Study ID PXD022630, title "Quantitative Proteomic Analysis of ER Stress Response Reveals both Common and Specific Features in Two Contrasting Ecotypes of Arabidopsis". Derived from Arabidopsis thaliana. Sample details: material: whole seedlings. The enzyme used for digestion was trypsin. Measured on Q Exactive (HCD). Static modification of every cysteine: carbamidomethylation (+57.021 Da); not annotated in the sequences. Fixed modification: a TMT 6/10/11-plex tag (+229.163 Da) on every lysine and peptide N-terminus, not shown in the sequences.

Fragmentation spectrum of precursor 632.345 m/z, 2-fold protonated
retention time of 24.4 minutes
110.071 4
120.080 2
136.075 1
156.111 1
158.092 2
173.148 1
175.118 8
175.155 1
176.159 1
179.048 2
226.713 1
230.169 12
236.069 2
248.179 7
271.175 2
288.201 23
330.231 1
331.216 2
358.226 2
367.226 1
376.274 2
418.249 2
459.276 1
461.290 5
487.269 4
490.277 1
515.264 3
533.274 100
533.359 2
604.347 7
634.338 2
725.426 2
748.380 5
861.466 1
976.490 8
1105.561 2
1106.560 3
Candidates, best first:
  QEFNIDLR - 0.99
Mods: only the fixed ones | Formula: C53[13C]4H91N14[15N]O17 | Monoisotopic mass: 1262.6822 Da | Bond coverage: 7 of 7 | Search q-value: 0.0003 | Neutral mass: 1262.675 Da | Residues whose order the peaks leave open: none
Peak annotations: y1 (175.12), y2 (288.20), b1 (358.23), b2 (487.27), b3 (634.34), b4 (748.38), b5 (861.47), b6 (976.49), y1-NH3 (158.09), y2-NH3 (271.18), a1 (330.23), a2 (459.28), imm(F) (120.08), intact tag (230.17)